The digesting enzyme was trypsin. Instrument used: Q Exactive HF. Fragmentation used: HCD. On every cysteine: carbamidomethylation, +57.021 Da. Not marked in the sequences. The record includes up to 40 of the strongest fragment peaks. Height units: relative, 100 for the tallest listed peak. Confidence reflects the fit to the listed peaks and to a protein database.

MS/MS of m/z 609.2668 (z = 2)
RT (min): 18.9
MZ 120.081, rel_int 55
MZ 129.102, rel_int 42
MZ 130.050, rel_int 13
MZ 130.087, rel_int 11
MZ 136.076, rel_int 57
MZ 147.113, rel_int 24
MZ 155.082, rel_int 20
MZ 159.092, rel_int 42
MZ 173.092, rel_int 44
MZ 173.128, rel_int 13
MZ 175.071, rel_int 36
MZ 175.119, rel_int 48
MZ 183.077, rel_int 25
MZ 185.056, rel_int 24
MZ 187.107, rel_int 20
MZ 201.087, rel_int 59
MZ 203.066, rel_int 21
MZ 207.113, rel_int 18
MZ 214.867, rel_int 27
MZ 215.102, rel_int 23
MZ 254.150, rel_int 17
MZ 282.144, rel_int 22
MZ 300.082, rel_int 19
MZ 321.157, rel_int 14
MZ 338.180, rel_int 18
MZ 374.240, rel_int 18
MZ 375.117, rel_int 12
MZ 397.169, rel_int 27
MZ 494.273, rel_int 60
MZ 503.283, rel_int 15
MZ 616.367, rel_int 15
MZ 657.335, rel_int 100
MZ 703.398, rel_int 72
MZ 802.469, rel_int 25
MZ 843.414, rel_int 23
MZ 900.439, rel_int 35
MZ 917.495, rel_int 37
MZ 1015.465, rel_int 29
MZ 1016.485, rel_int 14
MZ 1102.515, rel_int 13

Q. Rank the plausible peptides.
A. DSDGWYGVYR
Match probability: 99%

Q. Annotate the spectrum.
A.
ion	m/z
Imm-Y	136.076
Imm-W	159.092
a2	175.071
y1	175.119
b2-18	185.056
b2	203.066
b3-18	300.082
y2-17	321.157
y2	338.180
b4	375.117
y4	494.273
y5	657.335
y6	843.414
y7	900.439
y8	1015.465
Likely interfering peptide: EAVNVSLENLK, charge 2, m/z 608.33; its peaks: y1 147.113, b2 201.087, y3 374.240, y4 503.283, y5 616.367, y6 703.398, y7 802.469